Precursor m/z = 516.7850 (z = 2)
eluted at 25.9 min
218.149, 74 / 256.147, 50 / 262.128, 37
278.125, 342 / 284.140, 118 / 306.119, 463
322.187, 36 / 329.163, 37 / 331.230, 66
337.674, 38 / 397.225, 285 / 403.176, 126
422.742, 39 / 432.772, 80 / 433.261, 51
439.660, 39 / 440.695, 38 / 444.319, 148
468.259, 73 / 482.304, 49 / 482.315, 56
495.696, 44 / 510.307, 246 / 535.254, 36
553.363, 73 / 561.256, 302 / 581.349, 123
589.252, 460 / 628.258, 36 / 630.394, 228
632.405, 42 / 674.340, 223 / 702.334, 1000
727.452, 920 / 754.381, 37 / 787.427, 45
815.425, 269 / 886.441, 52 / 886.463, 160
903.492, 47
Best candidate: (pyro)-QGHPWLLAK (prob. 99%)
Modifications: cyclisation to pyroglutamate on the N-terminus; Calculated mass: 1031.5553 Da; Bond coverage: 6 of 8; Measured neutral mass: 1031.555 Da
Explained peaks:
- y2, 218.149
- a3, 278.125
- internal PW, 284.140
- b3, 306.119
- y3, 331.230
- internal PWL, 397.225
- b4, 403.176
- y4, 444.319
- internal PWLL, 510.307
- a5, 561.256
- internal PWLLA, 581.349
- b5, 589.252
- y5, 630.394
- a6, 674.340
- b6, 702.334
- y6, 727.452
- a7, 787.427
- b7, 815.425
- b8, 886.463

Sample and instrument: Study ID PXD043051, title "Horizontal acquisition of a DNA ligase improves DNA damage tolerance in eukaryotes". The sample derives from Adineta vaga. Experimental condition: material: whole animal soluble protein extract. The enzyme used for digestion was trypsin. Tandem mass spectra were obtained on timsTOF Pro.